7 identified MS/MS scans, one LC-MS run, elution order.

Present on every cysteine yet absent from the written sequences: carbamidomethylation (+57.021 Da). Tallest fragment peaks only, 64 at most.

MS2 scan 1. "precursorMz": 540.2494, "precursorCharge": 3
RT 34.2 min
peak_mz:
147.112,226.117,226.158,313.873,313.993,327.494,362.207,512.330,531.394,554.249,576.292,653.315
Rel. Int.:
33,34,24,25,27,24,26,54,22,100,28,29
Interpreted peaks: 147.112 = y1 +K; 362.207 = y3 +TN; 576.292 = y5 +VD; 554.249 = b4; 653.315 = b5 +V
Call: MREHVM[Oxidation]NEVDTNK
Conf.: 90%
Runners-up: none found
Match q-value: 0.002 | Neutral mass: 1617.726 Da | Residues whose order the peaks leave open: M1-H4, M6-E8, V9-D10, T11-N12

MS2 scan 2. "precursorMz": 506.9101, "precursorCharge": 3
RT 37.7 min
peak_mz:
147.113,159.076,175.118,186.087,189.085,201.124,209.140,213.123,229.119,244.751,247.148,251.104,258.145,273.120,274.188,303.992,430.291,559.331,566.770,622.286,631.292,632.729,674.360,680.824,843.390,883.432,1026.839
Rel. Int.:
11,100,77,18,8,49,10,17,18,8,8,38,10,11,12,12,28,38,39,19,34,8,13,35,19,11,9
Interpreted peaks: 175.118 = y1 +R; 274.188 = y2 +V; 430.291 = y3 +R; 559.331 = y4 +E; 674.360 = y5 +D; 566.770 = y10++; 631.292 = y11++ +E; 680.824 = y12++ +V; 159.076 = b2 +SA; 258.145 = b3 +V; 843.390 = y7-NH3; 622.286 = y11-H2O++; 186.087 = GQ internal; 201.124 = VE-CO internal; 229.119 = VE internal; 273.120 = SGQ internal
Call: SAVESGQADDERVR
Conf.: 99%
Runners-up: none found
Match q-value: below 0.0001 | Neutral mass: 1517.708 Da | Residues whose order the peaks leave open: S1-A2, S5-D9

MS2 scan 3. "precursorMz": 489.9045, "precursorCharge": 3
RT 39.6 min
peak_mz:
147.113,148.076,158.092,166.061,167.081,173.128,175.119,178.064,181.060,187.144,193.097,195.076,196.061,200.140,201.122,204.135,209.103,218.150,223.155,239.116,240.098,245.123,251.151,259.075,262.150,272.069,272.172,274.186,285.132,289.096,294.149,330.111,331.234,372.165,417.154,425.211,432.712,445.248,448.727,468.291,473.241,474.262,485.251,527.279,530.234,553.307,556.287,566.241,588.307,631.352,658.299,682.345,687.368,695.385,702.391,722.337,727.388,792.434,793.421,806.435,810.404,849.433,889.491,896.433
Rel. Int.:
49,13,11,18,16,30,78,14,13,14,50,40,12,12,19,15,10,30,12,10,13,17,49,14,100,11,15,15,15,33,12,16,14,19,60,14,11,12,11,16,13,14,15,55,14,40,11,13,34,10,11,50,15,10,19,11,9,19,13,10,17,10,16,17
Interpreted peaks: 147.113 = y1 +K; 553.307 = y4 +YSR; 682.345 = y5 +E; 810.404 = y6 +Q; 289.096 = b2 +CQ; 417.154 = b3 +Q; 530.234 = b4 +L; 658.299 = b5 +Q; 272.069 = b2-NH3
Call: CQQLQQEYSRK
Conf.: 99%
Runners-up: none found
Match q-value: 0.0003 | Neutral mass: 1466.692 Da | Residues whose order the peaks leave open: C1-Q2, Y8-R10

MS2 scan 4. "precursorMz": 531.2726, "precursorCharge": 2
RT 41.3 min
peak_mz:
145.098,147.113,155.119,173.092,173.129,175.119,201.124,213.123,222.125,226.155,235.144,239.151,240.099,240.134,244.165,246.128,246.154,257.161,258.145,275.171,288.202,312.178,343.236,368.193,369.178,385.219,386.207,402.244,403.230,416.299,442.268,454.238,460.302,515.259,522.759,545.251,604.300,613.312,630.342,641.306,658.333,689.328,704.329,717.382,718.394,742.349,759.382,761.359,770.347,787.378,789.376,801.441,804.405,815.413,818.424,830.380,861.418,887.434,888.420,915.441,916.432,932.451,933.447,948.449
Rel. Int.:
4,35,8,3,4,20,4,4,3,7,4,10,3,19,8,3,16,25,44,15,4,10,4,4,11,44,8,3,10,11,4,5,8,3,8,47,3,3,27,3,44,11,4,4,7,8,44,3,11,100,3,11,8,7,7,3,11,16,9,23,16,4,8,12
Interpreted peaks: 147.113 = y1 +K; 275.171 = y2 +Q; 385.219 = b3 +RLD; 545.251 = b4 +C; 658.333 = b5 +L; 787.378 = b6 +E; 915.441 = b7 +Q; 257.161 = y2-H2O; 258.145 = y2-NH3; 386.207 = y3-H2O; 887.434 = y7-H2O; 888.420 = y7-NH3; 368.193 = b3-NH3; 641.306 = b5-NH3; 770.347 = b6-NH3; 630.342 = a5; 759.382 = a6; 522.759 = prec-NH3++
Call: RLDCLEQK
Conf.: 99%
Runners-up: none found
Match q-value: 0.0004 | Neutral mass: 1060.531 Da | Residues whose order the peaks leave open: R1-D3

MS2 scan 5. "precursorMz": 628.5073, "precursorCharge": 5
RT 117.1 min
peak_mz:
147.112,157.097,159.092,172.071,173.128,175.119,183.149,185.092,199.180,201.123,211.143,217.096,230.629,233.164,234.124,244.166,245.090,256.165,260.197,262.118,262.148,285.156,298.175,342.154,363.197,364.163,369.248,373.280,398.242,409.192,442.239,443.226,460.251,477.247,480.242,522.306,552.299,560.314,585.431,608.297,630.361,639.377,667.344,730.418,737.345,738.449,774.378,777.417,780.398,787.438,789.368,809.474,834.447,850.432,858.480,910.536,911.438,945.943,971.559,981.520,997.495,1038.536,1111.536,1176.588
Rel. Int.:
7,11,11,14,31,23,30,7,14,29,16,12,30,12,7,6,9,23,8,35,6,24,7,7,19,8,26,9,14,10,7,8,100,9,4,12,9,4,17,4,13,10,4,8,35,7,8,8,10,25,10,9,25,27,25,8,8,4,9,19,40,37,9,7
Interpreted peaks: 175.119 = y1 +R; 262.148 = y2 +S; 363.197 = y3 +T; 460.251 = y4 +P; 230.629 = y4++; 630.361 = y6 +GL; 777.417 = y7 +F; 834.447 = y8 +G; 981.520 = y9 +F; 1038.536 = y10 +G; 774.378 = y15++; 945.943 = y19++; 201.123 = b2 +IS; 298.175 = b3 +P; 442.239 = y4-H2O; 443.226 = y4-NH3; 173.128 = a2; 262.118 = GFG internal; 342.154 = FGH internal
Call: ISPLFGHLDMHSGAQSGPMHGFGFGLPTSR
Conf.: 90%
Runners-up: none found
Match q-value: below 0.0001 | Neutral mass: 3137.500 Da | Residues whose order the peaks leave open: I1-S2, L4-H11, S12-Q15, S16-H20, G25-L26

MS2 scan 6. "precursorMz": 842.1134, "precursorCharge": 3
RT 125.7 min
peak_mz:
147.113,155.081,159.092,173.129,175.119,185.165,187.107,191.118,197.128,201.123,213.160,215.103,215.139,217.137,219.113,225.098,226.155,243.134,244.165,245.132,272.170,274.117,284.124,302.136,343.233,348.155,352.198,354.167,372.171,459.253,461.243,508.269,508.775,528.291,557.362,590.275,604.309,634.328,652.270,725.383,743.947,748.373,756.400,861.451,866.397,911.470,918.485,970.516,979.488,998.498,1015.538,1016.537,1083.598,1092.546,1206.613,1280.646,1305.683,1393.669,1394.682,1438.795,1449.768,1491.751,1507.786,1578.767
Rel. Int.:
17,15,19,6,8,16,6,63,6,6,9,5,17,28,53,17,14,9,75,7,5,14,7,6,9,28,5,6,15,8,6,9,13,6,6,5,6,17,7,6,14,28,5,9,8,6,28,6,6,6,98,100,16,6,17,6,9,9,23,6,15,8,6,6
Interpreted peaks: 147.113 = y1 +K; 244.165 = y2 +P; 343.233 = y3 +V; 1449.768 = y13; 725.383 = y13++; 911.470 = y16++ +SWV; 219.113 = b2 +AF; 348.155 = b3 +E; 461.243 = b4 +L; 590.275 = b5 +E; 226.155 = y2-H2O; 191.118 = a2; 159.092 = imm. W
Call: AFELELSWVGELTNGRHEIVPK
Conf.: 90%
Runners-up: none found
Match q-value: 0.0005 | Neutral mass: 2523.318 Da | Residues whose order the peaks leave open: A1-F2, S7-V9, G10-I19

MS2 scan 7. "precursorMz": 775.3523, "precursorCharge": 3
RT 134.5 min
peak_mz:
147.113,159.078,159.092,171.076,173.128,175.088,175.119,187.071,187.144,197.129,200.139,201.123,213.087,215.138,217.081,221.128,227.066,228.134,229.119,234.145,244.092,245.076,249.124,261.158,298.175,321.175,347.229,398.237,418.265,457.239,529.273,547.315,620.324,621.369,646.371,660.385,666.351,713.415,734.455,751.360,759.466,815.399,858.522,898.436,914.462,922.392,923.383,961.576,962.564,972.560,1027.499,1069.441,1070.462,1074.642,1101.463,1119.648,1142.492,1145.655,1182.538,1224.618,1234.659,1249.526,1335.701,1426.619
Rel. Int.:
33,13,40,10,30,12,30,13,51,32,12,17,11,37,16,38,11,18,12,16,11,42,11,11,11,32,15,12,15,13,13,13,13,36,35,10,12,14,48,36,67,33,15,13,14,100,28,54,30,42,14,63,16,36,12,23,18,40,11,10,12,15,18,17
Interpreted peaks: 147.113 = y1 +K; 234.145 = y2 +S; 321.175 = y3 +S; 620.324 = y6 +EAV; 751.360 = y7 +M; 898.436 = y8 +F; 1142.492 = y10 +DE; 529.273 = b5; 922.392 = b8 +YDD; 1069.441 = b9 +F; 1182.538 = b10 +L; 1426.619 = b12 +DE
Call: VRGSEYDDFLDEFMEAVSSK
Conf.: 99%
Runners-up: none found
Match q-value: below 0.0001 | Neutral mass: 2323.035 Da | Residues whose order the peaks leave open: V1-E5, Y6-D8, D11-E12, E15-V17

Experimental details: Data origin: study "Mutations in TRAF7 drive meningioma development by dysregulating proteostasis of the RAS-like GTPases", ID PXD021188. The sample derives from Homo sapiens. Experimental condition: material: primary meningeal cells; extract: tryptic digest, total proteome. Protein digestion was performed with trypsin. Tandem mass spectra were obtained on Q Exactive HF.